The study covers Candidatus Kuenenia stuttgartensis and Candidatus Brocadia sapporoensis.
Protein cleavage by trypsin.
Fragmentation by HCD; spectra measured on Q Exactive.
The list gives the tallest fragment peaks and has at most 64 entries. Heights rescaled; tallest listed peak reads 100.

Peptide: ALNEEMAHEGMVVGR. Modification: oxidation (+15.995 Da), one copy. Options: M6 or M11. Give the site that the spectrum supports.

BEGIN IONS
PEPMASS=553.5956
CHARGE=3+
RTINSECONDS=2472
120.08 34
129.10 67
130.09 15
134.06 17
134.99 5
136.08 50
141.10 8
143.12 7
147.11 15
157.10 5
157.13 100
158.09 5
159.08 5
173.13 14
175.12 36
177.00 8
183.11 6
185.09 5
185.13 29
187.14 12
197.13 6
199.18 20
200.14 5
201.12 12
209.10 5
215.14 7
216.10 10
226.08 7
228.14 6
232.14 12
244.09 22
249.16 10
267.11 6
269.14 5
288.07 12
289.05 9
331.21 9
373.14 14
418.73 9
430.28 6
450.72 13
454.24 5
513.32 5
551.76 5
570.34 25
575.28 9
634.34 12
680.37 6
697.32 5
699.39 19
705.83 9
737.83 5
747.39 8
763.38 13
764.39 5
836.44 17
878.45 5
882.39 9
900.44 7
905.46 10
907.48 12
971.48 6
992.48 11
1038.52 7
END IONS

ALNEEMAHEGM[Oxidation]VVGR, modified at M11. When tested against y8++ at 450.72, y6+ at 634.34 and y7+ at 763.38, the placement at M11 holds and the placement at M6 does not.

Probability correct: 99%
Peak labels:
m/z 175.12: y1+
m/z 232.14: y2+
m/z 331.21: y3+
m/z 430.28: y4+
m/z 634.34: y6+
m/z 763.38: y7+
m/z 900.44: y8+
m/z 450.72: y8++
m/z 971.48: y9+
m/z 551.76: y10++
m/z 737.83: y13++
m/z 185.13: b2+
m/z 158.09: y1-NH3+
m/z 513.32: y5-CH4SO+
m/z 570.34: y6-CH4SO+
m/z 699.39: y7-CH4SO+
m/z 836.44: y8-CH4SO+
m/z 418.73: y8-CH4SO++
m/z 907.48: y9-CH4SO+
m/z 1038.52: y10-CH4SO+
m/z 705.83: y13-CH4SO++
m/z 157.13: a2+
m/z 373.14: int. NEE